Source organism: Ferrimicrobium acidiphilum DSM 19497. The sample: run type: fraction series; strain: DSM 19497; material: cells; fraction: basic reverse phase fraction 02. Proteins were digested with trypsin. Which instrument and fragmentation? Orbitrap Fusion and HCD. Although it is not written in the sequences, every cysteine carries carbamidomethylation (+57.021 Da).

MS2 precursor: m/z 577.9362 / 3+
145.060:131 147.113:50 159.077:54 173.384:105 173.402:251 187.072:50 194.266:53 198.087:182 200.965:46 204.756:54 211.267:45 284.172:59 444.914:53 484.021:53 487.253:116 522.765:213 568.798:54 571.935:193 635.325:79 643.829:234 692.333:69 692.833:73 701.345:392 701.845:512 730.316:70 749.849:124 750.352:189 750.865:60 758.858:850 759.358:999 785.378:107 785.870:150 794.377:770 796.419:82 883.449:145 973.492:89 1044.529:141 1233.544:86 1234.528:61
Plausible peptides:
- GSADDELAAFDRAEHK (0.99)
Formula: C72H110N22O28
Monoisotopic mass: 1730.7860 Da
Bonds covered: 8 of 15
From protein: Ribosome hibernation promoting factor (hpf, A0A0D8FUW9)
Position in protein: 70-85
Taxon: Ferrimicrobium acidiphilum
Residues the ladder does not order: G1-S2, E6-L7, A9-E14
Peak identities:
145.060  b2
147.113  y1
159.077  SA internal
187.072  AD internal
198.087  b3-H2O
284.172  y2
487.253  y8²⁺
522.765  y9²⁺
571.935  prec-H2O³⁺
635.325  y11-NH3²⁺
643.829  y11²⁺
692.333  y12-H2O²⁺
692.833  y12-NH3²⁺
701.345  y12²⁺
701.845  y12²⁺ 13C
749.849  y13-H2O²⁺
750.352  y13-NH3²⁺
758.858  y13²⁺
759.358  y13²⁺ 13C
785.378  y14-H2O²⁺
785.870  y14-NH3²⁺
794.377  y14²⁺
973.492  y8
1044.529  y9